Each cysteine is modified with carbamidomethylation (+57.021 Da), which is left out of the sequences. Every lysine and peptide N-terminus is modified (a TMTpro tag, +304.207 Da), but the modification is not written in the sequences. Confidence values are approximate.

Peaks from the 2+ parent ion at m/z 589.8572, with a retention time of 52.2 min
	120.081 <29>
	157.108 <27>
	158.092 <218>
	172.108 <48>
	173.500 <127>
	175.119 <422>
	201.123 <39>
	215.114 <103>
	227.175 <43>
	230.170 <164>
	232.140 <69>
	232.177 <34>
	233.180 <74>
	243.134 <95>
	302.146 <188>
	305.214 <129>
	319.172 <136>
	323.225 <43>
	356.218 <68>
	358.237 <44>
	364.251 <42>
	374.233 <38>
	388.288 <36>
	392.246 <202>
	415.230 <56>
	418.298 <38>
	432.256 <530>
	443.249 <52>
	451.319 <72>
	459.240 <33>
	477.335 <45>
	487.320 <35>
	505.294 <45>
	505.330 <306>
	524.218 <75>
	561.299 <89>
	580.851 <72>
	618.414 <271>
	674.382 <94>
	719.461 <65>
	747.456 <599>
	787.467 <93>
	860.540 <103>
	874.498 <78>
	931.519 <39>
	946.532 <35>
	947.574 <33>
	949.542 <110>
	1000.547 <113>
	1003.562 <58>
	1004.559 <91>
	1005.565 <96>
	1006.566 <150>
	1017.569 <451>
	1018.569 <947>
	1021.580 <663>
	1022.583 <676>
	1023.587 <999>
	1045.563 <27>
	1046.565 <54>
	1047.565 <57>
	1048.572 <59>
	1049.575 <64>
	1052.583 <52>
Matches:
1. SLLEISGR (near certain)
Modifications: only the fixed ones; Formula: C45[13C]7H92N12[15N]2O16; Calculated monoisotopic mass: 1177.6991 Da; Explained intensity: 41%; Bonds covered: 7 of 7; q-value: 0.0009; Protein: MTOR-associated protein MEAK7 (Meak7, A0ABK0LQB5); Species: Rattus norvegicus; Residues whose order the peaks leave open: none
Marked peaks:
175.119: y_1
232.140: y_2
319.172: y_3
432.256: y_4
561.299: y_5
674.382: y_6
787.467: y_7
392.246: b_1
505.330: b_2
618.414: b_3
747.456: b_4
860.540: b_5
947.574: b_6
157.108: y_1-H2O
158.092: y_1-NH3
215.114: y_2-NH3
302.146: y_3-NH3
415.230: y_4-NH3
487.320: b_2-H2O
364.251: a_1
477.335: a_2
719.461: a_4
580.851: parent-H2O²⁺
356.218: internal-LLE
443.249: internal-LEIS
305.214: cleaved tag

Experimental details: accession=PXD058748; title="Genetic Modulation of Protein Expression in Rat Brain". organism=Rattus norvegicus. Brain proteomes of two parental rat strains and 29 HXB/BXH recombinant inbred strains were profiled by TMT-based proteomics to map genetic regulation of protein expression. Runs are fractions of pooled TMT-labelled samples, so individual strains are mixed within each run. Sample details: material: whole brain. The sample was digested using trypsin. The spectra come from Orbitrap Fusion, and fragmentation was by HCD.